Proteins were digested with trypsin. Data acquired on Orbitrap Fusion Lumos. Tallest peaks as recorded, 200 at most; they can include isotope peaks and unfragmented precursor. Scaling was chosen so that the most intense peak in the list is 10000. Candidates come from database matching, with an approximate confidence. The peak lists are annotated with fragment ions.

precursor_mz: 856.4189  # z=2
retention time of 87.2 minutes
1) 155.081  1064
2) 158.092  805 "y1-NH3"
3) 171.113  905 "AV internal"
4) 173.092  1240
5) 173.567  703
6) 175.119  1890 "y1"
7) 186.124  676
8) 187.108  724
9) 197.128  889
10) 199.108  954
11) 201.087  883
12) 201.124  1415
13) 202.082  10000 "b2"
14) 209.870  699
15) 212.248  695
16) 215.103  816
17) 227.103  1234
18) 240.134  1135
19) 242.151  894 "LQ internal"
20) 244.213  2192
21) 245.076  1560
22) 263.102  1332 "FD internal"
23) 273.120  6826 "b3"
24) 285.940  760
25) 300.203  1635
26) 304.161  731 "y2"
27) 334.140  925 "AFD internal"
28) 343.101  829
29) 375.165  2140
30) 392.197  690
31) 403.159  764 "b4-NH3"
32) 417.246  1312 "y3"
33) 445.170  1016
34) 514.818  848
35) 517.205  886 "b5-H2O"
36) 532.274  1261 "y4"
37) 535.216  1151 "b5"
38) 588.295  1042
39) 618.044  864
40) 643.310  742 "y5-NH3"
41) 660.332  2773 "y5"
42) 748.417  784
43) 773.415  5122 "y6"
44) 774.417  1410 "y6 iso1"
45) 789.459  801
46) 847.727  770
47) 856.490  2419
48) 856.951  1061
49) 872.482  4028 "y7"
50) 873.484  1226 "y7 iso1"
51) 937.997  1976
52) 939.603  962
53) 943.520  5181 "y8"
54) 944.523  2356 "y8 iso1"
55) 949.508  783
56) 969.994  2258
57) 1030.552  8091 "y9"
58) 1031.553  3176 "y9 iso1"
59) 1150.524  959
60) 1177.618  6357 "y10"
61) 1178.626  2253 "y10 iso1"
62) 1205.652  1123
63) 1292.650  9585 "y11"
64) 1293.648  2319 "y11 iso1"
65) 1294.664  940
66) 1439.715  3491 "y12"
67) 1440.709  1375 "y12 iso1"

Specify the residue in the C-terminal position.
Arginine, written R.

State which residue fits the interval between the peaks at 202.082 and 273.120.
gap=71.038; residue=alanine (A); residue mass=71.037

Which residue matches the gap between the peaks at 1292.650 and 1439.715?
For a gap of 147.065, the match is phenylalanine (F), with residue mass 147.068.

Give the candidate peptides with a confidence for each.
SNAFDFSAVLQDIER
Estimated confidence: near certain, 99%
Alternatives: none in contention

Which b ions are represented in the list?
b2, b3 and b5.

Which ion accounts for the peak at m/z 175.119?
The ion at m/z 175.119 is y1, corresponding to the last residue (R), charge 1+.